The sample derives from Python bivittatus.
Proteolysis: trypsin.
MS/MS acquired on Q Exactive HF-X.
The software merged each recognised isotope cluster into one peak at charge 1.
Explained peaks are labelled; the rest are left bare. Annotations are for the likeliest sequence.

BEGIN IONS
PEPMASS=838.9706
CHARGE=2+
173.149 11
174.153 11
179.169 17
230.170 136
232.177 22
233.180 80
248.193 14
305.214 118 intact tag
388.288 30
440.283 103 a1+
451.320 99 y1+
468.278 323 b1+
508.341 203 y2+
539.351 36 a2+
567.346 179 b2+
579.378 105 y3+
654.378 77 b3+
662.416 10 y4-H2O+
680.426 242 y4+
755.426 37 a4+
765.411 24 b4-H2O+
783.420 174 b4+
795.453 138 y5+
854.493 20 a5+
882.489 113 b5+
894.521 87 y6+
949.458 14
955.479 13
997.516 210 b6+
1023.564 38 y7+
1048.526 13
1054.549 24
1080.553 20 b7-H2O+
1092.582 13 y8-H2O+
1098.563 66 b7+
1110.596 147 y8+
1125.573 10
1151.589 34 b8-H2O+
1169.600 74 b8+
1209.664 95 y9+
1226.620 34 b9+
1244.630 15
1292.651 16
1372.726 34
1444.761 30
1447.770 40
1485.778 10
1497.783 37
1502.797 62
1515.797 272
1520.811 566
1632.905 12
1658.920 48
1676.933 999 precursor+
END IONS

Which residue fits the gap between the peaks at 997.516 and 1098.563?
A gap of 101.047 fits threonine (T), residue mass 101.048.

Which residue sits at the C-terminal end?
Lysine, K.

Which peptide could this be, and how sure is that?
[TMTpro]-YVSEVDTAGK[TMTpro]
Confidence: 0.99

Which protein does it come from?
Fibrinogen alpha chain (FGA, A0A9F3QUU7), residues 272 to 281.

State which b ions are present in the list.
b1, b2, b3, b4, b5, b6, b7, b8 and b9.